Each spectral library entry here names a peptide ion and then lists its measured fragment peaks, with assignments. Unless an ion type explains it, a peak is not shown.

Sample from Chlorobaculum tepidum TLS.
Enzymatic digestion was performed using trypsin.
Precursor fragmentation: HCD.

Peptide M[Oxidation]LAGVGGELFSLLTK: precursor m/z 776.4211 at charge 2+
(197.128,41) b2-CH4SO
(201.123,11) int(SL)
(233.132,100) a2
(233.164,15) int(LF-CO)
(242.150,14) int(LAG)
(243.133,9) int(EL)
(244.093,32) int(GGE)
(248.160,19) y2
(261.127,89) b2
(261.159,18) int(LF)
(268.165,29) b3-CH4SO
(332.163,56) b3
(361.245,10) y3
(474.327,14) y4
(561.363,22) y5
(1064.599,46) y10
(1220.688,36) y12
(1291.725,30) y13
Conf.: 0.90

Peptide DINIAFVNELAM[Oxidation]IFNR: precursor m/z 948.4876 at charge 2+
(201.123,71) a2
(229.118,49) b2
(272.134,10) y2-NH3
(289.161,16) y2
(299.171,19) int(NIA)
(343.161,100) b3
(428.251,12) a4
(436.231,21) y3
(456.244,22) b4
(527.284,12) b5
(549.316,15) y4
(674.347,11) b6
(703.388,19) y6-CH4SO
(767.382,13) y6
(816.475,20) y7-CH4SO
(880.470,13) y7
(945.515,11) y8-CH4SO
(1059.557,59) y9-CH4SO
(1123.558,15) y9
(1124.558,18) y9 isotope
(1158.625,43) y10-CH4SO
(1222.625,16) y10
(1305.694,41) y11-CH4SO
(1306.697,47) y11-CH4SO isotope
(1369.689,17) y11
(1370.693,20) y11 isotope
(1376.729,58) y12-CH4SO
(1440.728,20) y12
Conf.: 0.99

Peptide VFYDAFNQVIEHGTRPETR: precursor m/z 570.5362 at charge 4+
(219.149,82) a2
(247.144,40) b2
(276.166,51) y2
(350.135,30) int(YDA)
(408.719,18) y7++
(426.166,18) int(FYD)
(477.250,41) y8++
(502.262,17) y4
(541.771,31) y9++
(598.313,100) y10++
(647.847,70) y11++
(703.366,20) y12-NH3++
(711.876,72) y12++
(768.899,98) y13++
(833.915,16) y14-NH3++
(842.432,42) y14++
(842.933,50) y14++ isotope
(877.951,29) y15++
(878.449,46) y15++ isotope
(926.945,14) y16-NH3++
(935.463,29) y16++
(935.964,46) y16++ isotope
Conf.: 0.99